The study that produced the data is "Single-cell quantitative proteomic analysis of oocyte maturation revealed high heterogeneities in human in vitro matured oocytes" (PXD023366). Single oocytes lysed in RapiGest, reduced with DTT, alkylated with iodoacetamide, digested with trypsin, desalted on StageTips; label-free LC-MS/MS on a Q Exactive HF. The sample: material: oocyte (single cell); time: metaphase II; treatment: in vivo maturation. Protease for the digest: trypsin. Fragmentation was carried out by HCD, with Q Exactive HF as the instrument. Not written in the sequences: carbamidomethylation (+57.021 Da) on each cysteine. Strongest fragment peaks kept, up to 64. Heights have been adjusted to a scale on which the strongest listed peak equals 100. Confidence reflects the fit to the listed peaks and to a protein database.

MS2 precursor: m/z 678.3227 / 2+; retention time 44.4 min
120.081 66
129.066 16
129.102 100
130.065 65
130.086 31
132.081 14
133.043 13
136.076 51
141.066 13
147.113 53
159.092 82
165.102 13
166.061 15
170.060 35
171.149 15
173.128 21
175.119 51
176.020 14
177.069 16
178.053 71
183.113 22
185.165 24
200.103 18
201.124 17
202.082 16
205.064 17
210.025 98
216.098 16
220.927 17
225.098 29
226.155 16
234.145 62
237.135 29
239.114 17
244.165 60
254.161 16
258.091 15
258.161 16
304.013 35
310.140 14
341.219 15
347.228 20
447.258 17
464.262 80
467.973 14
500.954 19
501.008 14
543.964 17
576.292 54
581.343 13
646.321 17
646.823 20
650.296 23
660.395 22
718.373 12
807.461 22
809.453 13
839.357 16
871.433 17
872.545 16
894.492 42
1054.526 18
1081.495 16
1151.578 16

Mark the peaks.
- 147.113: y_1
- 234.145: y_2
- 347.228: y_3
- 660.395: y_6
- 807.461: y_7
- 894.492: y_8
- 1054.526: y_9
- 1151.578: y_10
- 576.292: y_10 2+
- 205.064: b_2
- 129.102: y_1-H2O
- 130.086: y_1-NH3
- 141.066: b_2-CH4SO
- 177.069: a_2
- 646.321: precursor-CH4SO 2+
- 120.081: imm(F)
- 133.043: imm(C(cam))
- 646.823: precursor-CH4SO 2+ 13C

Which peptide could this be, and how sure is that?
M[Oxidation]GPCSFAELISK (confident)